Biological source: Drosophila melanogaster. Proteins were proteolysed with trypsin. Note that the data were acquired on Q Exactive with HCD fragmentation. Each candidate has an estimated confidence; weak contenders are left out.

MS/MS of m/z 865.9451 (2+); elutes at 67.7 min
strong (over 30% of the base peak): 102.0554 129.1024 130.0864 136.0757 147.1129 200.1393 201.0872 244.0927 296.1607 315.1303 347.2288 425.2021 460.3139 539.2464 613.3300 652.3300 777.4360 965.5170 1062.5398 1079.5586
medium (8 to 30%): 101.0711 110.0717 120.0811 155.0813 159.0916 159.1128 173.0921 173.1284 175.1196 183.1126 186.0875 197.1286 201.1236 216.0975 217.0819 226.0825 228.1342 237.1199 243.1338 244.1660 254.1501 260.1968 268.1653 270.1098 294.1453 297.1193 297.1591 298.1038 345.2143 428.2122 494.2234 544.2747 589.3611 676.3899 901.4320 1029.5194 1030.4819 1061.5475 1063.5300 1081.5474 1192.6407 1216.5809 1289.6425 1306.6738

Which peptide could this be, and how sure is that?
[Gln->pyro-Glu]-QIAENLNTSTSELSLK
Confidence: 99%
Could also be: n/a

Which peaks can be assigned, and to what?
147.1129 y1 | 260.1968 y2 | 347.2288 y3 | 460.3139 y4 | 589.3611 y5 | 676.3899 y6 | 777.4360 y7 | 965.5170 y9 | 1079.5586 y10 | 1192.6407 y11 | 1306.6738 y12 | 296.1607 b3 | 425.2021 b4 | 539.2464 b5 | 652.3300 b6 | 129.1024 y1-H2O | 130.0864 y1-NH3 | 1061.5475 y10-H2O | 1062.5398 y10-NH3 | 197.1286 a2 | 268.1653 a3 | 173.0921 int. AE-CO | 173.1284 int. LS-CO | 183.1126 int. LS-H2O | 200.1393 int. NL-CO | 201.0872 int. AE | 201.1236 int. LS | 216.0975 int. NT | 217.0819 int. SE | 226.0825 int. EN-H2O | 228.1342 int. NL | 243.1338 int. EL | 244.0927 int. EN | 297.1193 int. AEN-H2O | 315.1303 int. AEN | 428.2122 int. IAEN | 101.0711 imm Q | 102.0554 imm E